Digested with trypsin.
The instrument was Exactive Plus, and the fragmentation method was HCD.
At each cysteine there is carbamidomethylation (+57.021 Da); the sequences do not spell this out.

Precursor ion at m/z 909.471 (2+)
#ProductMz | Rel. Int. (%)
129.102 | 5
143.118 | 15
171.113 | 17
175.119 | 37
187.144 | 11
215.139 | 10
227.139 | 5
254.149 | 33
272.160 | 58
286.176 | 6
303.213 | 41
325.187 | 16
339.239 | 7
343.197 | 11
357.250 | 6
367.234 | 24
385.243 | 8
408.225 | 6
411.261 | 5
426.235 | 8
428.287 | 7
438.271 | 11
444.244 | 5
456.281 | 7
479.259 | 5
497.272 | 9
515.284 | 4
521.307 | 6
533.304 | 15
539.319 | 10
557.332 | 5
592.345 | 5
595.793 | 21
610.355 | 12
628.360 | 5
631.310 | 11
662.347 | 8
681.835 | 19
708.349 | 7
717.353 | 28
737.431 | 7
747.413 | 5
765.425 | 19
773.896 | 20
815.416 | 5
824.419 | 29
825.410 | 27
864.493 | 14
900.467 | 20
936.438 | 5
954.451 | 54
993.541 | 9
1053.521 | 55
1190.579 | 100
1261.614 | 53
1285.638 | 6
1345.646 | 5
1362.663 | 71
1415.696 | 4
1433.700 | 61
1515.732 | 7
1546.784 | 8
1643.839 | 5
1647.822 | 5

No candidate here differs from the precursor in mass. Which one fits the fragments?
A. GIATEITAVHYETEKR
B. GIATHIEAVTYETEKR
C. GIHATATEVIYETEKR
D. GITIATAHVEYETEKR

The answer is D. For the b and y ions, the match counts are 14 for A, 14 for B, 13 for C and 32 for D.

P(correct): 0.99
Identified fragments: 143.118 = a2, 171.113 = b2, 175.119 = y1, 187.144 = int. IT-CO, 215.139 = int. IT, 254.149 = b3-H2O, 272.160 = b3, 286.176 = int. TIA, 303.213 = y2, 357.250 = a4, 367.234 = b4-H2O, 385.243 = b4, 428.287 = a5, 438.271 = b5-H2O, 456.281 = b5, 497.272 = b10++, 533.304 = y4, 539.319 = b6-H2O, 557.332 = b6, 595.793 = y9++, 610.355 = b7-H2O, 628.360 = b7, 631.310 = y10++, 662.347 = y5, 681.835 = y11++, 708.349 = y12-H2O++, 717.353 = y12++, 737.431 = a8, 747.413 = b8-H2O, 765.425 = b8, 773.896 = y13++, 815.416 = y14-H2O++, 824.419 = y14++, 825.410 = y6, 864.493 = b9, 900.467 = parent-H2O++, 936.438 = y7-H2O, 954.451 = y7, 993.541 = b10, 1053.521 = y8, 1190.579 = y9, 1261.614 = y10, 1285.638 = b12, 1345.646 = y11-NH3, 1362.663 = y11, 1415.696 = y12-H2O, 1433.700 = y12, 1515.732 = b14, 1546.784 = y13, 1643.839 = b15, 1647.822 = y14